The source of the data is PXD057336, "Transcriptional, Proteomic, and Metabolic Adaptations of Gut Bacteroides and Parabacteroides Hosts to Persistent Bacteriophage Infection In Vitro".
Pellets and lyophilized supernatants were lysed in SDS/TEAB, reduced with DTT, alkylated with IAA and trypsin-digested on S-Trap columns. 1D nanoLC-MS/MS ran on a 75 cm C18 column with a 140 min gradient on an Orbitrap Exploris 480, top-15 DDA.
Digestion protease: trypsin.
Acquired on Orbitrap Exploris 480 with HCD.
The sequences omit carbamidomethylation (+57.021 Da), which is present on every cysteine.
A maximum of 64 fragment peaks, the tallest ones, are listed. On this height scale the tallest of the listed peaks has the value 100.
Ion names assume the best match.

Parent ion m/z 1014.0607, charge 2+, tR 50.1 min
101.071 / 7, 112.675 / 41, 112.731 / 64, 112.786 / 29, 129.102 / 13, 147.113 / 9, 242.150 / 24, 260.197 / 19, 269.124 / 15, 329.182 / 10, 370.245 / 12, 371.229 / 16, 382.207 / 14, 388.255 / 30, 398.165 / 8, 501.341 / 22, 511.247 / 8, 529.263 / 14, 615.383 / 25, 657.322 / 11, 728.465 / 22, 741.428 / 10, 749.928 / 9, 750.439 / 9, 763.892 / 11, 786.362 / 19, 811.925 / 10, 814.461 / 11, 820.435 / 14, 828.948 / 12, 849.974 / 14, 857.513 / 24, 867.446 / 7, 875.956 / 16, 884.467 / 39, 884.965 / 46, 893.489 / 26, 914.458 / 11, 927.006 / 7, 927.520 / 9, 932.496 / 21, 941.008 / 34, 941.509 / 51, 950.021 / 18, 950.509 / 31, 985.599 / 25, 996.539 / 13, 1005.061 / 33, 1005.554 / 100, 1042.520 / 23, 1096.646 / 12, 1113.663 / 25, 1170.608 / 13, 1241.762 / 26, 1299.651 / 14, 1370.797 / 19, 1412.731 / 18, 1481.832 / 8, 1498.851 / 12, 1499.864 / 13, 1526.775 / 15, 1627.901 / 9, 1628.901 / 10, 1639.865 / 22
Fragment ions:
1005.554 precursor-17^2
941.509 y16-17^2
884.965 y15-17^2
884.467 b16^2
941.008 b17^2
1005.061 precursor-18^2
388.255 y3
893.489 y15^2
1241.762 y10
1113.663 y9
985.599 y8
615.383 y5
857.513 y7
242.150 b3
1042.520 b10
728.465 y6
1639.865 b15
501.341 y4
932.496 b17-17^2
260.197 y2
786.362 b8
1370.797 y11
1412.731 b13
950.021 y16^2
875.956 b16-17^2
371.229 y3-17
1526.775 b14
820.435 b15^2
529.263 b6
1299.651 b12
382.207 b5-18
849.974 y14^2
1499.864 y12 M+1
129.102 y1-18
1170.608 b11
1498.851 y12
370.245 y3-18
1096.646 y9-17
763.892 b14^2
657.322 b7
914.458 b9
814.461 y13^2
329.182 b4
811.925 b15-17^2
1628.901 y13 M+1
741.428 y12-17^2
749.928 y12^2
147.113 y1
1627.901 y13
511.247 b6-18
1481.832 y12-17
101.071 a2
Leading candidate: GALSAEQEKQKELNLQIK
Estimated confidence: firm
Chemical formula: C87H151N25O30 | Calculated monoisotopic mass: 2026.1059 Da | Backbone bonds with an ion: 16 of 17 | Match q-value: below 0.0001 | Measured neutral mass: 2026.107 Da